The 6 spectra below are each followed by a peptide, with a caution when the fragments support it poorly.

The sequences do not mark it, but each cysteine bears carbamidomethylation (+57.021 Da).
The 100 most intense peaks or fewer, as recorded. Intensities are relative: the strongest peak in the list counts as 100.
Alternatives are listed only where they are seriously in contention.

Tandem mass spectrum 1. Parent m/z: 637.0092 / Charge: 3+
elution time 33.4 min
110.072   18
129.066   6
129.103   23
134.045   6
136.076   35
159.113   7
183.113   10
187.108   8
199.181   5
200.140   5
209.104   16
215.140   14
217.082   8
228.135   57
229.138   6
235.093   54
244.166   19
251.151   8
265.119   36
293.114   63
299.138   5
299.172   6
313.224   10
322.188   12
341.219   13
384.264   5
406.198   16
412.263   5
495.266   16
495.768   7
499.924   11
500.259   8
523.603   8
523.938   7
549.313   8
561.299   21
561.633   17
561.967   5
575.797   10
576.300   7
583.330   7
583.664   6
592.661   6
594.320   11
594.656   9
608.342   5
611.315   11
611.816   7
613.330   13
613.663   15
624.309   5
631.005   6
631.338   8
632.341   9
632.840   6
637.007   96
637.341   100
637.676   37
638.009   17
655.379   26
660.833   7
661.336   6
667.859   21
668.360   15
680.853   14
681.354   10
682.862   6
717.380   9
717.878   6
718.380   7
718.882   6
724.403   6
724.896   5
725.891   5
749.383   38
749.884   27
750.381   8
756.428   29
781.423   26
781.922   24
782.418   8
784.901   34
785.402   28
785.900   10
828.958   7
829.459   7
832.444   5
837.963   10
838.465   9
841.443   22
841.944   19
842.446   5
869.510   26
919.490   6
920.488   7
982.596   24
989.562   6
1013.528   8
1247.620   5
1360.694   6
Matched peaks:
110.072 immonium H
129.066 b2
134.045 y1
200.140 a3
209.104 internal AH
215.140 internal IT
217.082 y2-H2O
228.135 b3
229.138 b3 isotope
235.093 y2
251.151 internal HL
313.224 a4
322.188 internal LAH
341.219 b4
495.266 y8^2
495.768 y8^2 isotope
549.313 b6
561.299 y14^3
561.633 y14^3 isotope
561.967 y14^3 2nd isotope
594.320 b11-H2O^2
613.330 y16^3
613.663 y16^3 isotope
624.309 y10^2
631.005 parent-H2O^3
631.338 parent-NH3^3
637.007 parent^3
637.341 parent^3 isotope
637.676 parent^3 2nd isotope
638.009 parent^3 3rd isotope
660.833 b12^2
661.336 b12^2 isotope
680.853 y11^2
681.354 y11^2 isotope
717.380 b13^2
717.878 b13^2 isotope
718.380 b13^2 2nd isotope
718.882 b13^2 3rd isotope
749.383 y12^2
749.884 y12^2 isotope
750.381 y12^2 2nd isotope
781.423 b14^2
781.922 b14^2 isotope
782.418 b14^2 2nd isotope
784.901 y13^2
785.402 y13^2 isotope
785.900 y13^2 2nd isotope
828.958 b15-H2O^2
829.459 b15-H2O^2 isotope
832.444 y14-H2O^2
837.963 b15^2
838.465 b15^2 isotope
841.443 y14^2
841.944 y14^2 isotope
842.446 y14^2 2nd isotope
919.490 y16^2
920.488 b9
1247.620 y10
1360.694 y11
Leading candidate: AGVLAHLEEERDLKITD 99%
PTMs: none; Order not fixed by the main ion series: E10-D12

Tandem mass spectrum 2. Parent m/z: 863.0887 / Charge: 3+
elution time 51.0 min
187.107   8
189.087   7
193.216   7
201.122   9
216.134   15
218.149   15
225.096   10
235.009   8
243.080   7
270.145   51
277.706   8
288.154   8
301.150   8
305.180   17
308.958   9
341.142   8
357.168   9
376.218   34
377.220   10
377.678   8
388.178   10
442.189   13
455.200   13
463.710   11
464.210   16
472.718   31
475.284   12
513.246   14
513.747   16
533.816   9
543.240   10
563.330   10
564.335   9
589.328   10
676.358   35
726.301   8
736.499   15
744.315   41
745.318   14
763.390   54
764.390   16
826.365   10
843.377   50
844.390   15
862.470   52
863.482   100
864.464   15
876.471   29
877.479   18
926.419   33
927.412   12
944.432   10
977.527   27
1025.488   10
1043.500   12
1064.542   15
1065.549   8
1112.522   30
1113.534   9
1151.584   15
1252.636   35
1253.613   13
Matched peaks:
201.122 y2-NH3
218.149 y2
288.154 y3-NH3
301.150 internal SNV
305.180 y3
376.218 y4
377.220 y4 isotope
388.178 internal SSNV
475.284 y5
589.328 y6
676.358 y7
763.390 y8
764.390 y8 isotope
876.471 y9
877.479 y9 isotope
977.527 y10
1064.542 y11
1065.549 y11 isotope
1151.584 y12
1252.636 y13
Leading candidate: (ac)-M(ox)SGDLSSNVTVSVTSSTISSNVASKA 90%
PTMs: acetylation on the N-terminus and oxidation on M1; Order not fixed by the main ion series: M1-V13, K25-A26

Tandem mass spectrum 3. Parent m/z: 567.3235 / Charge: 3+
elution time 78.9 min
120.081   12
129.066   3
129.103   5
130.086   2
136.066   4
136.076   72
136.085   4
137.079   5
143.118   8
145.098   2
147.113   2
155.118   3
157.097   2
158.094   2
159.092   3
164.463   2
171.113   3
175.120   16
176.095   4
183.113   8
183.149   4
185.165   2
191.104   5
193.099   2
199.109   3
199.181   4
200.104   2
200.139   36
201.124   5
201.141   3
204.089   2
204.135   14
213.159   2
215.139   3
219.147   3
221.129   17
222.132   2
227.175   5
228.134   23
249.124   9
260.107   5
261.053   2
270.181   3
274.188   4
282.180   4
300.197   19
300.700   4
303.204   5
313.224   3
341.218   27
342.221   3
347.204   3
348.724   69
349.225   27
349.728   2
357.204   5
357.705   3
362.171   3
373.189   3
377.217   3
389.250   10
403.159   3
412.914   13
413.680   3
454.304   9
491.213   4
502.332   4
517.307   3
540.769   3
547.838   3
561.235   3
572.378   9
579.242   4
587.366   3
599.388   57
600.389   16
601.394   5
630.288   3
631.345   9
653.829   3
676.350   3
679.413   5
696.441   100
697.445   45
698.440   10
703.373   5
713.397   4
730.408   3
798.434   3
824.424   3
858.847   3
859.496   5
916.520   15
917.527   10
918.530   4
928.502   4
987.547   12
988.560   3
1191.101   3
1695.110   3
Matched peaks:
129.066 internal AG
136.076 immonium Y
137.079 immonium Y isotope
158.094 y1-NH3
175.120 y1
199.181 internal LI-CO
200.104 internal QA
200.139 a2
201.141 a2 isotope
215.139 internal IT
227.175 internal LI
228.134 b2
260.107 internal MQ
300.197 y5^2
300.700 y5^2 isotope
313.224 a3
341.218 b3
342.221 b3 isotope
348.724 y6^2
349.225 y6^2 isotope
349.728 y6^2 2nd isotope
373.189 internal LMQ
389.250 y3
454.304 b4
502.332 y4
599.388 y5
600.389 y5 isotope
601.394 y5 2nd isotope
679.413 y6-NH3
696.441 y6
697.445 y6 isotope
713.397 b6
824.424 b8-NH3
859.496 y7
916.520 y8
917.527 y8 isotope
918.530 y8 2nd isotope
987.547 y9
Leading candidate: NLILMQAGYPPITIR 99%
PTMs: none; Order not fixed by the main ion series: N1-L2, M5-Q6, T13-I14

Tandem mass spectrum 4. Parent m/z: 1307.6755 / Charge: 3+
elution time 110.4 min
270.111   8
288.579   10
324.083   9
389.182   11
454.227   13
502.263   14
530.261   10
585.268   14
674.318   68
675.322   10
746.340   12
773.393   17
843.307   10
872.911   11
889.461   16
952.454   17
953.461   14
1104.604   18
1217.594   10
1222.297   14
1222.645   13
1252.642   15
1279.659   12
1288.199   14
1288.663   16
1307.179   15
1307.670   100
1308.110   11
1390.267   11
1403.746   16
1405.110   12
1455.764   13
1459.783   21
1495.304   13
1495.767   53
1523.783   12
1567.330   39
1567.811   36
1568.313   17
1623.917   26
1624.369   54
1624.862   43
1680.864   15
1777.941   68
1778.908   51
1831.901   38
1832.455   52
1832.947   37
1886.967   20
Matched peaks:
270.111 internal PDG
389.182 internal PQY
530.261 internal PDGFL
674.318 b7
675.322 b7 isotope
773.393 y7
889.461 y16^2
1217.594 b12
1279.659 y24-NH3^2
1288.199 y24^2
1455.764 y13
1459.783 y27^2
1567.811 y29^2
1568.313 y29^2 isotope
1624.369 b31^2
1624.862 b31^2 isotope
1680.864 y15
1777.941 y16
1832.455 y34^2
1832.947 y34^2 isotope
Leading candidate: ASVPDGFLSELTQ(deam)QLAQATGKPPQYIAVHVVPDQLMA 45%; ASVPDGFLSELTQQ(deam)LAQATGKPPQYIAVHVVPDQLMA 20%; ASVPDGFLSELTQQLAQ(deam)ATGKPPQYIAVHVVPDQLMA 20%
Too few site-determining ions to place the modification firmly.

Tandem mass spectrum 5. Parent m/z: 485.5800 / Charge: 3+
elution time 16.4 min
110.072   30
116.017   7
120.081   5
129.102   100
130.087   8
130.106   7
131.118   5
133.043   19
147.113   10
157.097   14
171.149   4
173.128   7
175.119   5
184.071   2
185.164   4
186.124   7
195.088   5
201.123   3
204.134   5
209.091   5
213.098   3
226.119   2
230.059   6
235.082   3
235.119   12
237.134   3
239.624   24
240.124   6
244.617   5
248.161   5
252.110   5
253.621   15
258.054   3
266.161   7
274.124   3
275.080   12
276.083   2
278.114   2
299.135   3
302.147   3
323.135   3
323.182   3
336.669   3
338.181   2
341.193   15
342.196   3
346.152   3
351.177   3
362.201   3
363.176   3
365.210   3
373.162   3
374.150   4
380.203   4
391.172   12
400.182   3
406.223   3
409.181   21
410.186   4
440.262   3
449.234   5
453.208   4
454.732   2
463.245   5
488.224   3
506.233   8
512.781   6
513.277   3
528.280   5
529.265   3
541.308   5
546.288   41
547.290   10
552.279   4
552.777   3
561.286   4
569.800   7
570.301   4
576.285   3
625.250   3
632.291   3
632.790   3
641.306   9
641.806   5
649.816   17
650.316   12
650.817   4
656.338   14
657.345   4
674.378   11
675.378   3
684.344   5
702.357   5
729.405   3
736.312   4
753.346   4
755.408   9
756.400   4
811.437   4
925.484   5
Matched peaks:
110.072 immonium H
129.102 a1
130.087 y1-NH3
130.106 a1 isotope
133.043 immonium C(cam)
147.113 y1
157.097 b1
248.161 y2
252.110 internal NH
266.161 internal HK
275.080 internal CN
276.083 internal CN isotope
299.135 internal PSN
351.177 internal VNH
362.201 y3
374.150 internal CNV
380.203 y10^3
391.172 b6^2
400.182 internal PSNT
406.223 y7^2
449.234 y4
454.732 y8-NH3^2
463.245 y8^2
512.781 y9^2
528.280 y5-H2O
529.265 y5-NH3
546.288 y5
547.290 y5 isotope
561.286 y10-NH3^2
569.800 y10^2
570.301 y10^2 isotope
641.306 y11-NH3^2
641.806 y11-NH3^2 isotope
649.816 y11^2
650.316 y11^2 isotope
650.817 y11^2 2nd isotope
674.378 y6
675.378 y6 isotope
811.437 y7
925.484 y8
Leading candidate: (carb)-ICNVNHKPSNTK 90%
PTMs: carbamylation on the N-terminus; Order not fixed by the main ion series: none

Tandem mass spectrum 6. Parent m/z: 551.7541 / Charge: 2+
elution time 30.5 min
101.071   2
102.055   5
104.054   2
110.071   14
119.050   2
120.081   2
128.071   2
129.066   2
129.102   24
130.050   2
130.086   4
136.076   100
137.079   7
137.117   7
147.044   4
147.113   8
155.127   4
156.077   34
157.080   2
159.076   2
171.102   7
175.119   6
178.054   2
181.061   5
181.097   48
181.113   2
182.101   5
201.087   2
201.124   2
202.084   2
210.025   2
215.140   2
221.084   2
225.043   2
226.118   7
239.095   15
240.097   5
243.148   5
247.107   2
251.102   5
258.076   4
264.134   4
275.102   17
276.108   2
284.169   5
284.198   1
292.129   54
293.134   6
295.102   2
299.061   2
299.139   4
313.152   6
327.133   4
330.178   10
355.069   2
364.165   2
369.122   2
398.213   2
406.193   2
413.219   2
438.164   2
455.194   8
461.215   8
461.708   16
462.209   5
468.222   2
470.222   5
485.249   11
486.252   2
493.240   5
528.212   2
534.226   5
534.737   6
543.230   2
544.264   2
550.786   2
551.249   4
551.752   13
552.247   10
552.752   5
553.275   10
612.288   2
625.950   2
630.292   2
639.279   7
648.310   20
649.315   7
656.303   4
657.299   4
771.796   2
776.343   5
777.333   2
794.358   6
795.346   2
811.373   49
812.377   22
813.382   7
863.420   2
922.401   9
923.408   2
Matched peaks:
101.071 immonium Q
110.071 immonium H
136.076 immonium Y
137.079 immonium Y isotope
156.077 y1
157.080 y1 isotope
202.084 internal SN
243.148 internal NK
251.102 internal YS
264.134 a2
275.102 b2-NH3
276.108 b2-NH3 isotope
284.169 y2
292.129 b2
293.134 b2 isotope
299.139 internal YY-CO
327.133 internal YY
330.178 internal SNK
398.213 y3
406.193 y6^2
438.164 b3-NH3
455.194 b3
461.215 y7-H2O^2
461.708 y7-NH3^2
462.209 y7-NH3^2 isotope
468.222 y4-NH3
470.222 y7^2
485.249 y4
486.252 y4 isotope
493.240 internal YSNK
528.212 internal YYSN
543.230 parent-NH3^2
551.752 parent^2
630.292 y5-H2O
648.310 y5
649.315 y5 isotope
794.358 y6-NH3
811.373 y6
812.377 y6 isotope
813.382 y6 2nd isotope
922.401 y7-NH3
923.408 y7-NH3 isotope
Leading candidate: YQYYSNKH 99%
PTMs: none; Order not fixed by the main ion series: none

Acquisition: The biological source of the sample is Homo sapiens. Fragmentation by HCD.